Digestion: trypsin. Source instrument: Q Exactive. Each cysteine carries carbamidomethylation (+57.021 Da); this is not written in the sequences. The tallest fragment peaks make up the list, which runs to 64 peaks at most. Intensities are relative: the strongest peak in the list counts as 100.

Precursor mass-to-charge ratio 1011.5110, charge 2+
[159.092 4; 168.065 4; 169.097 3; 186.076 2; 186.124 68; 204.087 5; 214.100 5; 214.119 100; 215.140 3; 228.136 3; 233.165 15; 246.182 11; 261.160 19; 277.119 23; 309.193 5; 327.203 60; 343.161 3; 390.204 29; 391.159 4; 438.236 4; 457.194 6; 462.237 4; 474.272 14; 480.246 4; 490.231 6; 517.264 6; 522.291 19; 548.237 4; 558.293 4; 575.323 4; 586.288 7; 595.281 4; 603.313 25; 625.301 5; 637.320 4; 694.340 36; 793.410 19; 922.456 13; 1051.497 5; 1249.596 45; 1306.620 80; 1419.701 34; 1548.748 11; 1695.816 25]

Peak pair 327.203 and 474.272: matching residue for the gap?
Observed difference: 147.069. Matching residue: phenylalanine (F). Residue mass: 147.068.

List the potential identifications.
{"NVIFEIGPTEEVGDFEVK": "99%"}

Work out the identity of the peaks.
246.18 y(2); 522.29 y(4); 637.32 y(5); 694.34 y(6); 793.41 y(7); 922.46 y(8); 1051.50 y(9); 1249.60 y(11); 625.30 y(11)^2; 1306.62 y(12); 1419.70 y(13); 1548.75 y(14); 1695.82 y(15); 214.12 b(2); 327.20 b(3); 474.27 b(4); 603.31 b(5); 309.19 b(3)-H2O; 586.29 b(5)-NH3; 186.12 a(2); 575.32 a(5); 233.17 internal-IF-CO; 261.16 internal-IF; 277.12 internal-FE; 390.20 internal-IFE; 457.19 internal-PTEE

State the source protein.
Ras GTPase-activating-like protein IQGAP1 (Iqgap1, Q9JKF1), residues 1587 to 1604.